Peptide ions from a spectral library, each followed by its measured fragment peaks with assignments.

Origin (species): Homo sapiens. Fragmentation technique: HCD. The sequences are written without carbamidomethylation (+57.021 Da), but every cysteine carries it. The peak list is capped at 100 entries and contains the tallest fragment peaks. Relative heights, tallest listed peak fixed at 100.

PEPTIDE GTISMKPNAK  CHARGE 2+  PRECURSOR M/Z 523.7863
productMz: 113.072, relInt: 6
productMz: 120.081, relInt: 6
productMz: 129.067, relInt: 2
productMz: 129.103, relInt: 38, id: y1-H2O
productMz: 130.087, relInt: 10, id: y1-NH3
productMz: 131.082, relInt: 15, id: a2
productMz: 136.076, relInt: 3
productMz: 141.066, relInt: 5, id: b2-H2O
productMz: 143.081, relInt: 3
productMz: 147.113, relInt: 19, id: y1
productMz: 159.077, relInt: 18, id: b2
productMz: 169.134, relInt: 5
productMz: 173.129, relInt: 4
productMz: 175.120, relInt: 5
productMz: 186.124, relInt: 4
productMz: 187.145, relInt: 9, id: TI-CO internal
productMz: 191.086, relInt: 3
productMz: 197.129, relInt: 6, id: TI-H2O internal
productMz: 200.140, relInt: 3, id: y2-H2O
productMz: 201.124, relInt: 15, id: y2-NH3
productMz: 212.104, relInt: 4, id: PN internal
productMz: 215.140, relInt: 5, id: TI internal
productMz: 218.151, relInt: 34, id: y2
productMz: 226.156, relInt: 9, id: KP internal
productMz: 229.119, relInt: 4
productMz: 236.643, relInt: 6
productMz: 240.135, relInt: 2
productMz: 244.166, relInt: 2, id: a3
productMz: 254.151, relInt: 35, id: b3-H2O
productMz: 258.146, relInt: 6
productMz: 260.144, relInt: 7, id: MK internal
productMz: 272.163, relInt: 5, id: b3
productMz: 276.155, relInt: 5
productMz: 283.141, relInt: 7, id: PNA internal
productMz: 284.124, relInt: 2
productMz: 315.168, relInt: 5, id: y3-NH3
productMz: 323.173, relInt: 3
productMz: 326.172, relInt: 3
productMz: 332.196, relInt: 2, id: y3
productMz: 333.178, relInt: 3
productMz: 341.183, relInt: 14, id: b4-H2O
productMz: 347.176, relInt: 5, id: SMK internal
productMz: 359.140, relInt: 3
productMz: 359.193, relInt: 11, id: b4
productMz: 370.176, relInt: 3
productMz: 387.166, relInt: 4
productMz: 388.212, relInt: 28, id: y7^2
productMz: 394.207, relInt: 3
productMz: 396.224, relInt: 4
productMz: 411.237, relInt: 9, id: y4-H2O
productMz: 412.221, relInt: 15, id: y4-NH3
productMz: 414.237, relInt: 5
productMz: 429.247, relInt: 70, id: y4
productMz: 430.232, relInt: 30
productMz: 435.747, relInt: 5, id: y8-H2O^2
productMz: 444.754, relInt: 30, id: y8^2
productMz: 454.212, relInt: 7
productMz: 472.221, relInt: 8, id: b5-H2O
productMz: 472.278, relInt: 24
productMz: 490.233, relInt: 2, id: b5
productMz: 495.278, relInt: 4, id: y9^2
productMz: 495.773, relInt: 4
productMz: 497.266, relInt: 4
productMz: 500.249, relInt: 10
productMz: 505.781, relInt: 3
productMz: 506.272, relInt: 3
productMz: 514.784, relInt: 12, id: precursor-H2O^2
productMz: 515.280, relInt: 13, id: precursor-NH3^2
productMz: 539.332, relInt: 5
productMz: 540.318, relInt: 4, id: y5-NH3
productMz: 543.280, relInt: 8
productMz: 557.343, relInt: 26, id: y5
productMz: 558.340, relInt: 12
productMz: 559.257, relInt: 7
productMz: 559.332, relInt: 2
productMz: 585.367, relInt: 6
productMz: 611.284, relInt: 5
productMz: 629.298, relInt: 15
productMz: 642.347, relInt: 4
productMz: 671.360, relInt: 4, id: y6-NH3
productMz: 672.343, relInt: 5
productMz: 688.383, relInt: 26, id: y6
productMz: 689.377, relInt: 18
productMz: 696.394, relInt: 2
productMz: 701.350, relInt: 4
productMz: 714.407, relInt: 6
productMz: 740.313, relInt: 7
productMz: 742.390, relInt: 2
productMz: 757.395, relInt: 5
productMz: 758.391, relInt: 12, id: y7-NH3
productMz: 771.392, relInt: 7
productMz: 775.416, relInt: 100, id: y7
productMz: 776.408, relInt: 72
productMz: 812.387, relInt: 2
productMz: 829.423, relInt: 3, id: b8
productMz: 830.410, relInt: 12
productMz: 871.464, relInt: 2
productMz: 888.499, relInt: 19, id: y8
productMz: 900.465, relInt: 2, id: b9
productMz: 901.456, relInt: 3
Est. probability: 99%

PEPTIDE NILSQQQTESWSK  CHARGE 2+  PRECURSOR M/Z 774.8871
productMz: 129.104, relInt: 4, id: y1-H2O
productMz: 140.835, relInt: 4
productMz: 170.359, relInt: 5
productMz: 180.337, relInt: 4
productMz: 191.748, relInt: 5
productMz: 200.140, relInt: 100, id: a2
productMz: 204.175, relInt: 5
productMz: 228.134, relInt: 55, id: b2
productMz: 232.997, relInt: 5
productMz: 234.143, relInt: 8, id: y2
productMz: 237.595, relInt: 6
productMz: 336.578, relInt: 6
productMz: 341.218, relInt: 13, id: b3
productMz: 420.754, relInt: 6
productMz: 481.820, relInt: 12
productMz: 507.255, relInt: 10, id: y4
productMz: 524.951, relInt: 10
productMz: 737.346, relInt: 11, id: y6
productMz: 757.722, relInt: 9
productMz: 768.171, relInt: 7
productMz: 856.607, relInt: 8
productMz: 993.455, relInt: 11, id: y8
productMz: 1208.555, relInt: 71, id: y10
productMz: 1321.650, relInt: 32, id: y11
productMz: 1373.155, relInt: 8
Est. probability: 99%

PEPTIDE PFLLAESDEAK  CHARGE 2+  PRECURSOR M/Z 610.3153
productMz: 119.050, relInt: 1
productMz: 120.081, relInt: 9, id: immonium F
productMz: 129.103, relInt: 6, id: y1-H2O
productMz: 130.087, relInt: 3, id: y1-NH3
productMz: 136.076, relInt: 34
productMz: 147.113, relInt: 6, id: y1
productMz: 155.082, relInt: 1
productMz: 173.092, relInt: 1, id: AE-CO internal
productMz: 185.128, relInt: 1, id: LA internal
productMz: 199.180, relInt: 3, id: LL-CO internal
productMz: 200.140, relInt: 2, id: y2-H2O
productMz: 201.087, relInt: 2, id: AE internal
productMz: 203.067, relInt: 1, id: SD internal
productMz: 213.087, relInt: 5
productMz: 217.134, relInt: 92, id: a2
productMz: 218.151, relInt: 9, id: y2
productMz: 227.176, relInt: 2, id: LL internal
productMz: 233.129, relInt: 2
productMz: 233.165, relInt: 5, id: FL-CO internal
productMz: 239.095, relInt: 2
productMz: 245.129, relInt: 100, id: b2
productMz: 253.119, relInt: 5
productMz: 261.124, relInt: 2
productMz: 261.159, relInt: 4, id: FL internal
productMz: 284.009, relInt: 1
productMz: 298.213, relInt: 1, id: LLA internal
productMz: 299.062, relInt: 1
productMz: 328.114, relInt: 2
productMz: 329.184, relInt: 6, id: y3-H2O
productMz: 330.146, relInt: 1
productMz: 332.110, relInt: 2, id: ESD internal
productMz: 347.193, relInt: 9, id: y3
productMz: 355.071, relInt: 11
productMz: 358.213, relInt: 59, id: b3
productMz: 376.150, relInt: 5
productMz: 403.148, relInt: 3, id: AESD internal
productMz: 429.250, relInt: 3
productMz: 443.301, relInt: 8, id: a4
productMz: 462.221, relInt: 5, id: y4
productMz: 465.200, relInt: 1
productMz: 471.296, relInt: 8, id: b4
productMz: 491.178, relInt: 4
productMz: 514.342, relInt: 2, id: a5
productMz: 516.232, relInt: 1
productMz: 532.189, relInt: 4
productMz: 539.216, relInt: 3
productMz: 542.336, relInt: 4, id: b5
productMz: 549.253, relInt: 17, id: y5
productMz: 590.246, relInt: 2
productMz: 603.226, relInt: 2
productMz: 628.364, relInt: 2
productMz: 629.319, relInt: 1
productMz: 630.323, relInt: 1
productMz: 637.237, relInt: 1
productMz: 638.286, relInt: 3
productMz: 645.273, relInt: 3
productMz: 654.246, relInt: 2
productMz: 660.284, relInt: 4, id: y6-H2O
productMz: 671.380, relInt: 1, id: b6
productMz: 678.294, relInt: 22, id: y6
productMz: 684.368, relInt: 1
productMz: 689.380, relInt: 2
productMz: 719.403, relInt: 2
productMz: 725.310, relInt: 4
productMz: 731.325, relInt: 1, id: y7-H2O
productMz: 749.332, relInt: 70, id: y7
productMz: 753.312, relInt: 4
productMz: 754.315, relInt: 4
productMz: 758.362, relInt: 1
productMz: 790.438, relInt: 1
productMz: 829.405, relInt: 1
productMz: 844.409, relInt: 3, id: y8-H2O
productMz: 862.416, relInt: 68, id: y8
productMz: 873.445, relInt: 3
productMz: 957.496, relInt: 2, id: y9-H2O
productMz: 965.380, relInt: 5
productMz: 966.389, relInt: 9
productMz: 975.500, relInt: 81, id: y9
productMz: 1002.482, relInt: 2, id: b9
productMz: 1034.507, relInt: 3
productMz: 1122.570, relInt: 26, id: y10
Est. probability: 99%

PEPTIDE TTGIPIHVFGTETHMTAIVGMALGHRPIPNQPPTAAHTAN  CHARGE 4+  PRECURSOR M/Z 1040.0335
productMz: 110.071, relInt: 98, id: immonium H
productMz: 143.118, relInt: 17
productMz: 175.107, relInt: 14, id: a2
productMz: 185.092, relInt: 22, id: b2-H2O
productMz: 203.102, relInt: 19, id: b2
productMz: 239.114, relInt: 15, id: TH internal
productMz: 242.113, relInt: 77, id: b3-H2O
productMz: 251.150, relInt: 8, id: IH internal
productMz: 260.124, relInt: 83, id: b3
productMz: 345.212, relInt: 89, id: a4
productMz: 348.203, relInt: 30, id: PIH internal
productMz: 373.206, relInt: 33, id: b4
productMz: 378.211, relInt: 7
productMz: 398.218, relInt: 15
productMz: 442.204, relInt: 28, id: y4
productMz: 447.270, relInt: 27, id: PIHV internal
productMz: 470.260, relInt: 7, id: b5
productMz: 513.240, relInt: 19, id: y5
productMz: 676.330, relInt: 15
productMz: 711.837, relInt: 18
productMz: 720.398, relInt: 9, id: b7
productMz: 732.379, relInt: 15, id: b21^3
productMz: 737.372, relInt: 8, id: b14-H2O^2
productMz: 746.380, relInt: 34, id: b14^2
productMz: 768.383, relInt: 8
productMz: 811.894, relInt: 25, id: b15^2
productMz: 819.465, relInt: 20, id: b8
productMz: 853.424, relInt: 17, id: b16-H2O^2
productMz: 862.431, relInt: 34, id: b16^2
productMz: 862.930, relInt: 39, id: b16^2 iso1
productMz: 879.427, relInt: 44, id: y9
productMz: 881.447, relInt: 23, id: y17-NH3^2
productMz: 883.481, relInt: 8
productMz: 888.934, relInt: 27, id: b17-H2O^2
productMz: 890.450, relInt: 30
productMz: 894.690, relInt: 8
productMz: 897.947, relInt: 38, id: b17^2
productMz: 898.444, relInt: 47, id: b17^2 iso1
productMz: 941.001, relInt: 10
productMz: 943.231, relInt: 8
productMz: 947.001, relInt: 25
productMz: 947.229, relInt: 20
productMz: 947.479, relInt: 43
productMz: 947.705, relInt: 25
productMz: 954.483, relInt: 34, id: b18^2
productMz: 964.494, relInt: 19
productMz: 981.999, relInt: 9, id: y19^2
productMz: 982.503, relInt: 25
productMz: 989.512, relInt: 13, id: y38^4
productMz: 1002.762, relInt: 14
productMz: 1003.003, relInt: 14
productMz: 1003.249, relInt: 8
productMz: 1004.014, relInt: 21, id: b19^2
productMz: 1007.512, relInt: 15
productMz: 1025.270, relInt: 8
productMz: 1031.523, relInt: 17
productMz: 1032.524, relInt: 22, id: b20^2
productMz: 1035.780, relInt: 26, id: precursor-NH3^4
productMz: 1036.028, relInt: 39, id: precursor-NH3^4 iso1
productMz: 1042.022, relInt: 48
productMz: 1048.042, relInt: 14
productMz: 1065.196, relInt: 8
productMz: 1067.521, relInt: 14, id: y21-NH3^2
productMz: 1068.022, relInt: 24, id: y21-NH3^2 iso1
productMz: 1076.049, relInt: 62, id: y21^2
productMz: 1108.549, relInt: 8
productMz: 1113.558, relInt: 8, id: y32^3
productMz: 1113.879, relInt: 17
productMz: 1117.077, relInt: 26, id: y22-NH3^2
productMz: 1118.558, relInt: 9
productMz: 1125.587, relInt: 51, id: y22^2
productMz: 1134.066, relInt: 9
productMz: 1146.584, relInt: 8, id: y33^3
productMz: 1146.901, relInt: 22
productMz: 1154.562, relInt: 13
productMz: 1174.610, relInt: 8
productMz: 1182.117, relInt: 37, id: y23^2
productMz: 1184.588, relInt: 7
productMz: 1186.927, relInt: 7
productMz: 1187.580, relInt: 8
productMz: 1192.275, relInt: 7, id: y34^3
productMz: 1192.585, relInt: 27
productMz: 1217.630, relInt: 13, id: y24^2
productMz: 1218.607, relInt: 49, id: y12
productMz: 1253.644, relInt: 8, id: b12
productMz: 1256.622, relInt: 22
productMz: 1259.649, relInt: 9, id: y25-NH3^2
productMz: 1260.150, relInt: 16, id: y25-NH3^2 iso1
productMz: 1262.302, relInt: 34, id: y36^3
productMz: 1262.632, relInt: 100, id: y36^3 iso1
productMz: 1268.164, relInt: 29, id: y25^2
productMz: 1291.621, relInt: 8
productMz: 1333.681, relInt: 14, id: y26^2
productMz: 1334.192, relInt: 29, id: y26^2 iso1
productMz: 1334.669, relInt: 16
productMz: 1336.683, relInt: 8, id: b13-H2O
productMz: 1355.681, relInt: 8
productMz: 1453.761, relInt: 7
productMz: 1454.223, relInt: 16
productMz: 1670.300, relInt: 16
Est. probability: 99%

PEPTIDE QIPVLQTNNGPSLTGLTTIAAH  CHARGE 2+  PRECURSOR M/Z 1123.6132
productMz: 101.072, relInt: 5, id: a1
productMz: 110.072, relInt: 38, id: immonium H
productMz: 111.920, relInt: 4
productMz: 120.081, relInt: 9
productMz: 129.067, relInt: 7
productMz: 136.076, relInt: 9
productMz: 137.117, relInt: 5
productMz: 138.055, relInt: 5
productMz: 155.127, relInt: 6
productMz: 156.077, relInt: 100, id: y1
productMz: 157.097, relInt: 4
productMz: 165.508, relInt: 3
productMz: 169.134, relInt: 59, id: PV-CO internal
productMz: 183.150, relInt: 9, id: IP-CO internal
productMz: 185.128, relInt: 8, id: IA internal
productMz: 185.165, relInt: 5, id: VL-CO internal
productMz: 196.145, relInt: 7
productMz: 197.128, relInt: 63, id: PV internal
productMz: 197.144, relInt: 4
productMz: 199.182, relInt: 6
productMz: 201.124, relInt: 7, id: SL internal
productMz: 204.088, relInt: 5
productMz: 211.145, relInt: 4, id: IP internal
productMz: 213.161, relInt: 6, id: VL internal
productMz: 214.155, relInt: 56, id: a2
productMz: 224.140, relInt: 9, id: b2-H2O
productMz: 225.125, relInt: 4, id: b2-NH3
productMz: 226.119, relInt: 7
productMz: 227.114, relInt: 34, id: y2
productMz: 227.177, relInt: 9
productMz: 228.747, relInt: 4
productMz: 242.150, relInt: 37, id: b2
productMz: 256.167, relInt: 4, id: IAA internal
productMz: 283.144, relInt: 4
productMz: 298.151, relInt: 60, id: y3
productMz: 310.213, relInt: 36, id: IPV internal
productMz: 322.178, relInt: 15, id: b3-NH3
productMz: 325.151, relInt: 4
productMz: 325.189, relInt: 5, id: LQT-H2O internal
productMz: 327.239, relInt: 8
productMz: 339.206, relInt: 6, id: b3
productMz: 342.204, relInt: 7
productMz: 343.200, relInt: 4, id: LQT internal
productMz: 365.263, relInt: 29
productMz: 393.251, relInt: 17
productMz: 410.280, relInt: 7, id: a4
productMz: 411.234, relInt: 7, id: y4
productMz: 420.261, relInt: 14, id: b4-H2O
productMz: 421.245, relInt: 35, id: b4-NH3
productMz: 438.273, relInt: 59, id: b4
productMz: 452.298, relInt: 28
productMz: 512.286, relInt: 20, id: y5
productMz: 521.310, relInt: 9
productMz: 534.333, relInt: 8, id: b5-NH3
productMz: 539.324, relInt: 16
productMz: 540.262, relInt: 5
productMz: 551.360, relInt: 16, id: b5
productMz: 601.850, relInt: 5
productMz: 613.331, relInt: 27, id: y6
productMz: 628.328, relInt: 4
productMz: 653.362, relInt: 5, id: PVLQTN internal
productMz: 668.375, relInt: 17
productMz: 739.415, relInt: 5
productMz: 767.406, relInt: 6
productMz: 779.914, relInt: 5
productMz: 780.423, relInt: 5
productMz: 781.463, relInt: 6
productMz: 783.434, relInt: 25, id: y8
productMz: 810.442, relInt: 5
productMz: 822.433, relInt: 4
productMz: 884.488, relInt: 34, id: y9
productMz: 885.480, relInt: 9
productMz: 894.534, relInt: 6
productMz: 895.540, relInt: 7
productMz: 905.478, relInt: 8
productMz: 905.998, relInt: 6
productMz: 939.397, relInt: 5
productMz: 985.533, relInt: 8
productMz: 994.034, relInt: 7, id: y20-H2O^2
productMz: 994.531, relInt: 31, id: y20-NH3^2
productMz: 997.556, relInt: 8, id: y10
productMz: 1003.040, relInt: 58, id: y20^2
productMz: 1003.541, relInt: 88, id: y20^2 iso1
productMz: 1105.631, relInt: 8
productMz: 1114.603, relInt: 29, id: precursor-H2O^2
productMz: 1181.650, relInt: 28, id: y12
productMz: 1238.681, relInt: 36, id: y13
productMz: 1348.823, relInt: 18
productMz: 1352.711, relInt: 17, id: y14
productMz: 1466.780, relInt: 6, id: y15
productMz: 1567.820, relInt: 15, id: y16
productMz: 1678.825, relInt: 7, id: y17-NH3
productMz: 1679.832, relInt: 15, id: y17-NH3 iso1
productMz: 1680.883, relInt: 6
Est. probability: 99%